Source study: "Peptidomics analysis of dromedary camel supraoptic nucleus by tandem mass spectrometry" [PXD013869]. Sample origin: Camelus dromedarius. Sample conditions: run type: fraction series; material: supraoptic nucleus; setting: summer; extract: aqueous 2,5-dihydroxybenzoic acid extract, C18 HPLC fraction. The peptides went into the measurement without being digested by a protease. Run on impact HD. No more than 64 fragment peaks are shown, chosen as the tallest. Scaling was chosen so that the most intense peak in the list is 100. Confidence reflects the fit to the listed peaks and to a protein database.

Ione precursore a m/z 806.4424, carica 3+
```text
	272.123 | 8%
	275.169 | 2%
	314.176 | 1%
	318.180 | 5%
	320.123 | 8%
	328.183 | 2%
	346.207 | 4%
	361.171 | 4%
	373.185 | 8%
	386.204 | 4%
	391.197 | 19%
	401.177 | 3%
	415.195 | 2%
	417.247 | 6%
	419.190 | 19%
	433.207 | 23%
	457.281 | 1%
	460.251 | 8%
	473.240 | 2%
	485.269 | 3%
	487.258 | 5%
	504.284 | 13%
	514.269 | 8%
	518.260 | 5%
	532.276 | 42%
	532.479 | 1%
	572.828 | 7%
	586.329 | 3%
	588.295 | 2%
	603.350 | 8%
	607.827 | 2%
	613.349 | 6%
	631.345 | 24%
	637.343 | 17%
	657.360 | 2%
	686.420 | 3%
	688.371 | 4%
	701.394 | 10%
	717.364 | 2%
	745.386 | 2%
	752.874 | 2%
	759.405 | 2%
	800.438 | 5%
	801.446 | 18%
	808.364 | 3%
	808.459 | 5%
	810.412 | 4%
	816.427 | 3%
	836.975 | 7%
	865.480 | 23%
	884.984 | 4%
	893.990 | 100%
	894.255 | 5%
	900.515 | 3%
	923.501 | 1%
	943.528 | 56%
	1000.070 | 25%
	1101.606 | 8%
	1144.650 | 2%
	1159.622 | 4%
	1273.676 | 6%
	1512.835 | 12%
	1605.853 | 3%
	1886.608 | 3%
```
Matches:
1. VDGFLVGGASLKPEFVDIINAKQ (very strong, 99%)
Chemical formula: C111H177N27O33 | Error: +2.1 ppm | Bond coverage: 16 of 22 | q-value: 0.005 | Species: Camelus dromedarius | Precursor neutral mass: 2416.305 Da | Order not fixed by the main ion series: D2-G3, S10-L11, P13-F15, K22-Q23
Assignments: 893.990 [y17++], 943.528 [y18++], 532.276 [b5], 1000.070 [y19++], 631.345 [b6], 433.207 [DGFL internal], 865.480 [y16++], 391.197 [a4], 419.190 [b4], 801.446 [y7], 637.343 [y11++], 504.284 [a5], 701.394 [y12++], 603.350 [a6], 272.123 [b3], 320.123 [DGF internal], 514.269 [b5-H2O], 460.251 [y4], 572.828 [b12++], 836.975 [y15++], 417.247 [GFLV internal], 1273.676 [y11], 318.180 [GFL internal], 800.438 [parent-H2O+++], 884.984 [y17-H2O++], 346.207 [y3], 1159.622 [y22++], 688.371 [b7], 686.420 [y6], 900.515 [y8], 401.177 [b4-H2O], 816.427 [b9], 275.169 [y2], 473.240 [PEFV internal], 745.386 [b8], 1144.650 [b12], 759.405 [b15++]